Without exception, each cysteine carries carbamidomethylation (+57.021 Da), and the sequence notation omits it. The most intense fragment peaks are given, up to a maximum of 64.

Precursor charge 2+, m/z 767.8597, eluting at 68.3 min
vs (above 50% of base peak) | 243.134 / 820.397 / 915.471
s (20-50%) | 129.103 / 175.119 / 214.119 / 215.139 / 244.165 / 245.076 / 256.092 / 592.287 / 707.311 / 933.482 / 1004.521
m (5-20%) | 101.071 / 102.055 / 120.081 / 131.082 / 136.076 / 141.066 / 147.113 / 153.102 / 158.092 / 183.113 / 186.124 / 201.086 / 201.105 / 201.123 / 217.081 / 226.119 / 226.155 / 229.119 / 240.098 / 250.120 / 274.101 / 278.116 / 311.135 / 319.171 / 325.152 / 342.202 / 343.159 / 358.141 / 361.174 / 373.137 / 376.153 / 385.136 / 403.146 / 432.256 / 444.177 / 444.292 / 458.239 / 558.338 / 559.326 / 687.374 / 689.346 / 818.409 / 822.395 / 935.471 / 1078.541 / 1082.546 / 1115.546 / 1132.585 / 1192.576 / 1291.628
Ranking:
1. GTDEQAIIDCLGSR - 99%
Modifications: only the fixed ones
Theoretical neutral mass: 1533.7093 Da
Matched intensity: 54%
Bonds covered: 10 of 13
Annotation: 101.071 is Q immonium; 102.055 is E immonium; 131.082 is a2; 141.066 is b2-H2O; 158.092 is y1-NH3; 175.119 is y1; 201.123 is internal-ID-CO; 217.081 is internal-TD; 229.119 is internal-ID; 245.076 is internal-DE; 256.092 is b3-H2O; 274.101 is b3; 319.171 is y3; 342.202 is internal-IID; 373.137 is internal-DEQ; 385.136 is b4-H2O; 403.146 is b4; 432.256 is y4; 458.239 is y8-H2O 2+; 592.287 is y5; 707.311 is y6; 820.397 is y7; 915.471 is y8-H2O; 933.482 is y8; 1004.521 is y9; 1115.546 is y10-NH3; 1132.585 is y10

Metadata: This one is from Homo sapiens. Fragmented by HCD.